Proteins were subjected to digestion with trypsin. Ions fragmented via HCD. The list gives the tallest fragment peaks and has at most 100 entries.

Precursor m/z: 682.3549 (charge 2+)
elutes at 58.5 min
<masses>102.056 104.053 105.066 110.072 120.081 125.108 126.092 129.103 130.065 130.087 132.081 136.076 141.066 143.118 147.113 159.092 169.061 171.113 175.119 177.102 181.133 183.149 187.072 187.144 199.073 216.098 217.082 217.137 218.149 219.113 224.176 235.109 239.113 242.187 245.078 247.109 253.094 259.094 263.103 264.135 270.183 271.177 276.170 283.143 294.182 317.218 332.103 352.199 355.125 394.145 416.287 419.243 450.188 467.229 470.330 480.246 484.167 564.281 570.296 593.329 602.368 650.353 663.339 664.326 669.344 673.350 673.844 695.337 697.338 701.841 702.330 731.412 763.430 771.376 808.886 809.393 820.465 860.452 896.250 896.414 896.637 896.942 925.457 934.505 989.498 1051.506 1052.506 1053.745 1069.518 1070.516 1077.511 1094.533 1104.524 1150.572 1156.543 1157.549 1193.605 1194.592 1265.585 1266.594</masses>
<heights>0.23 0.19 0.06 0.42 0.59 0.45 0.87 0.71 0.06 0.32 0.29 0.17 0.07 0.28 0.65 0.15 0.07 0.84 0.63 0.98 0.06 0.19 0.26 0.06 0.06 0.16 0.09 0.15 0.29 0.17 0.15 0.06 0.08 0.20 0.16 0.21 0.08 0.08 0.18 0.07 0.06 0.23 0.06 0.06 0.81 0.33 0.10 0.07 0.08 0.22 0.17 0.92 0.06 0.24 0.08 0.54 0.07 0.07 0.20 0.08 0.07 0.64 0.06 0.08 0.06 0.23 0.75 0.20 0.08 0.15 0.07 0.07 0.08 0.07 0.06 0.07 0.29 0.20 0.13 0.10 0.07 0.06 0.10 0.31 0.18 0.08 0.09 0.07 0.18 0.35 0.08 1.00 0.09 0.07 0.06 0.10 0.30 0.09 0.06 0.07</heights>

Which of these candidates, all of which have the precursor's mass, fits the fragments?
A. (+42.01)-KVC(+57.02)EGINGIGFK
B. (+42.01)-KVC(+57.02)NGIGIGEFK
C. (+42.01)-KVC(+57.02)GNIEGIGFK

Answer B: (+42.01)-KVC(+57.02)NGIGIGEFK. Matched fragment ions of the b and y series: 8 for A, 14 for B and 10 for C.

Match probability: 99%
Peak labels:
| m/z | ion |
|---|---|
| 102.056 | imm. E |
| 120.081 | imm. F |
| 129.103 | y1-H2O |
| 130.087 | y1-NH3 |
| 143.118 | a1 |
| 147.113 | y1 |
| 171.113 | b1 |
| 242.187 | a2 |
| 270.183 | b2 |
| 276.170 | y2-H2O |
| 294.182 | y2 |
| 332.103 | internal C(+57.02)NG |
| 480.246 | y4 |
| 593.329 | y5 |
| 650.353 | y6 |
| 673.350 | p-H2O++ |
| 673.844 | p-NH3++ |
| 697.338 | b6-NH3 |
| 763.430 | y7 |
| 771.376 | b7 |
| 820.465 | y8 |
| 934.505 | y9 |
| 1052.506 | b10-H2O |
| 1070.516 | b10 |
| 1077.511 | y10-NH3 |
| 1094.533 | y10 |
| 1193.605 | y11 |